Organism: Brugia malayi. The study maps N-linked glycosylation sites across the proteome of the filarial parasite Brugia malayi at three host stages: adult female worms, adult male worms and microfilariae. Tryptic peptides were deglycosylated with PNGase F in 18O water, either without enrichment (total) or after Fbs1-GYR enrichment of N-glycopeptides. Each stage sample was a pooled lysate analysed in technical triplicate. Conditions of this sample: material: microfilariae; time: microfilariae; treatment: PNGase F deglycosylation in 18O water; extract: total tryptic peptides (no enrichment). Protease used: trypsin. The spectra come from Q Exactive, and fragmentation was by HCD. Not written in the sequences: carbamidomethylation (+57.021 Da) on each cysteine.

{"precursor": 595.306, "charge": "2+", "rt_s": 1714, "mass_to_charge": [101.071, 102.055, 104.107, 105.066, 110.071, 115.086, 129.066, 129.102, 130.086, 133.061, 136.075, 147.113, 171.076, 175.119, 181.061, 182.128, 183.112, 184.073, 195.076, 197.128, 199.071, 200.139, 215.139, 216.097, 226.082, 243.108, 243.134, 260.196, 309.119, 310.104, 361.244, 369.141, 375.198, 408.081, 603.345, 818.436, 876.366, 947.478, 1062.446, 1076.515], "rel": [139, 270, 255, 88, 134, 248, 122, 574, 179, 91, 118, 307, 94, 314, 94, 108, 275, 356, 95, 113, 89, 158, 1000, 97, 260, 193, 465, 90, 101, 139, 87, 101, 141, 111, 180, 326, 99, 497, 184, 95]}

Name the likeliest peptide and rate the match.
LEESQNQTIK - 99%

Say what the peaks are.
215.139 a2+; 129.102 y1-H2O+; 947.478 y8+; 243.134 b2+; 818.436 y7+; 147.113 y1+; 102.055 imm E; 603.345 y5+; 130.086 y1-NH3+; 101.071 imm Q; 1076.515 y9+; 260.196 y2+; 361.244 y3+

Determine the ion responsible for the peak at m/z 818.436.
Ion y7+ is the peak at m/z 818.436: the last 7 residues (SQNQTIK), charge 1+.